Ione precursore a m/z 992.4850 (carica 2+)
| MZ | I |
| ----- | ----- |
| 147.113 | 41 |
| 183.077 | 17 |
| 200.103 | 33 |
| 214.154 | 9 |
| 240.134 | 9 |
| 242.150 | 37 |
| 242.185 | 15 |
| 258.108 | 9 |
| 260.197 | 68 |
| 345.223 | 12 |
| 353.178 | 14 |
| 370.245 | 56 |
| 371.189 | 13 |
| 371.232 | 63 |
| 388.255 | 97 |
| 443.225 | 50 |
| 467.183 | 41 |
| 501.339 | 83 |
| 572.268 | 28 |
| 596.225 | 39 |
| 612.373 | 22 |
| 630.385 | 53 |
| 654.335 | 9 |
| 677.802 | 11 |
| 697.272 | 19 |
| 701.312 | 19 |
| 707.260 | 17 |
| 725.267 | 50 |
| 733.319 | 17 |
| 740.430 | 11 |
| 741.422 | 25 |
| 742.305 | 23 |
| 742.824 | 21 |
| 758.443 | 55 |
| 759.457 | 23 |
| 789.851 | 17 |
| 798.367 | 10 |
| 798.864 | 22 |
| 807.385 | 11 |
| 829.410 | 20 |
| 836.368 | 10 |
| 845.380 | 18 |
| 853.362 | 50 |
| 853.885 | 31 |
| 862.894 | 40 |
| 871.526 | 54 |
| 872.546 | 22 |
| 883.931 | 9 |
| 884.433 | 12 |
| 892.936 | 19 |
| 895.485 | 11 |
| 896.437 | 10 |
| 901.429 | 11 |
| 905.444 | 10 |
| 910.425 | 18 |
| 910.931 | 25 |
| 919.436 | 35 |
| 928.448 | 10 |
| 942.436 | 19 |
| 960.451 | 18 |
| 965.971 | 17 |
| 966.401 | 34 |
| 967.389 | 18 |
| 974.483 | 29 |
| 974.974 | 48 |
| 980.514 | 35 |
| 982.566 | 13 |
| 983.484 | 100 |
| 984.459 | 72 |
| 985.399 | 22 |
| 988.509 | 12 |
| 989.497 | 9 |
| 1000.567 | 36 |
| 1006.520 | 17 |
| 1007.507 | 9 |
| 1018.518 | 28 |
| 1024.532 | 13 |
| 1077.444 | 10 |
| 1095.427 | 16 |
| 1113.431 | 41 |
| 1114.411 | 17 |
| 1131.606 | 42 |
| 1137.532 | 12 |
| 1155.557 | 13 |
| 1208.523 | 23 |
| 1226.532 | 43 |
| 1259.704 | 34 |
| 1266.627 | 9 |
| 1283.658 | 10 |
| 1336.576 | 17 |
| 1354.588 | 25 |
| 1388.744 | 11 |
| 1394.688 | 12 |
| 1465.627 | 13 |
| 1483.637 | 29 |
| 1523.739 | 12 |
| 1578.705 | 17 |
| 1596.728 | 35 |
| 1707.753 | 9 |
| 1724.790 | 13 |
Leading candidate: AQKDEEKMEIQEIQLK with an aluminium ion in place of three protons (+23.958 Da); the site is not settled (very likely, 90%)
Precursor neutral mass: 1982.955 Da
Fragment matches: 147.113 [y1], 183.077 [b2-NH3], 200.103 [b2], 214.154 [int IQ-CO], 242.150 [int IQ], 242.185 [y2-H2O], 258.108 [int QE], 260.197 [y2], 370.245 [y3-H2O], 371.189 [int EIQ], 371.232 [y3-NH3], 388.255 [y3], 443.225 [b4], 501.339 [y4], 596.225 [b5], 612.373 [y5-H2O], 630.385 [y5], 677.802 [b11 2+], 697.272 [a6], 707.260 [b6-H2O], 725.267 [b6], 733.319 [b12-H2O 2+], 740.430 [y6-H2O], 758.443 [y6], 789.851 [b13-H2O 2+], 798.864 [b13 2+], 853.362 [b7], 853.885 [b14-H2O 2+], 862.894 [b14 2+], 871.526 [y7], 883.931 [y14-H2O 2+], 884.433 [y14-NH3 2+], 892.936 [y14 2+], 910.425 [b15-H2O 2+], 910.931 [b15-H2O 2+ 13C], 919.436 [b15 2+], 966.401 [b8-H2O], 982.566 [y8-H2O], 983.484 [prec-H2O 2+], 1000.567 [y8], 1095.427 [b9-H2O], 1131.606 [y9], 1208.523 [b10-H2O], 1226.532 [b10], 1259.704 [y10], 1336.576 [b11-H2O], 1354.588 [b11], 1388.744 [y11], 1465.627 [b12-H2O], 1483.637 [b12], 1523.739 [y12-H2O], 1578.705 [b13-H2O], 1596.728 [b13], 1707.753 [b14-NH3], 1724.790 [b14]

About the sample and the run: The origin of the sample is Homo sapiens. Conditions of this sample: material: cell-derived xenograft tumor; extract: HA-agarose immunoprecipitate, tryptic digest. Enzymatic digestion was performed using trypsin. Instrument = Q Exactive HF; fragmentation = HCD.